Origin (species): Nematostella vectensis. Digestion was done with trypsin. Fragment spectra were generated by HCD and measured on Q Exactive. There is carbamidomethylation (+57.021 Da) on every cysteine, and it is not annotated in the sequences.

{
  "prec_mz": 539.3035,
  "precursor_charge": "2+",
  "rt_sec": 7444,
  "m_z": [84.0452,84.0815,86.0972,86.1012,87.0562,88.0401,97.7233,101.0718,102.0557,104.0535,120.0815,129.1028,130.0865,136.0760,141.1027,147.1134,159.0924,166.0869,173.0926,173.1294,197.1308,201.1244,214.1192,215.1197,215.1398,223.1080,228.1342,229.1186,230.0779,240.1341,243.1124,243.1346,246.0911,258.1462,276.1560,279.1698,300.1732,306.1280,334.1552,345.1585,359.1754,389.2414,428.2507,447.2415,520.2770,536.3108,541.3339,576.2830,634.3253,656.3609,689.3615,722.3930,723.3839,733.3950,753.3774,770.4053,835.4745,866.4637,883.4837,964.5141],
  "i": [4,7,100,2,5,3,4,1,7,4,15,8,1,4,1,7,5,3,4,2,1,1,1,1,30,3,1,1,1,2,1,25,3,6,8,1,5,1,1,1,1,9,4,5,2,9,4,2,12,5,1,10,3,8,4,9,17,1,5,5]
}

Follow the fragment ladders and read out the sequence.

The precursor has m/z 539.3035 and charge 2+, which gives a neutral mass of 1076.592 Da.

Reading the y ions from the C-terminus, with water plus a proton (19.018) as the start:
y1 147.1134: +128.0956 = K
y2 276.1560: +129.0426 = E
y4 536.3108: +260.1548 = a gap, perhaps F + L/I
y5 722.3930: +186.0822 = W
y6 835.4745: +113.0815 = L/I
y7 964.5141: +129.0396 = E
What is left from the last y ion to MH+: 113.09 = L/I

Putting the steps together: LELW[gap 260.1548]EK. This is not a full sequence. Leu and Ile weigh the same, so both are written L.

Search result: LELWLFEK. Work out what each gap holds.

260.1548: LF, 260.152 by calculation
The whole peptide comes to 1076.591 Da, against 1076.592 measured.

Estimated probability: 95%
Fragment annotation: E-18 immonium at 84.0452; K-17 immonium at 84.0815; L/I immonium at 86.0972; E immonium at 102.0557; F immonium at 120.0815; y1-18 at 129.1028; y1-17 at 130.0865; y1 at 147.1134; W immonium at 159.0924; a2 at 215.1398; b2 at 243.1346; y2-18 at 258.1462; y2 at 276.1560; int. LW at 300.1732; int. WLF at 447.2415; y4 at 536.3108; int. WLFE at 576.2830; y5 at 722.3930; y6 at 835.4745; y7 at 964.5141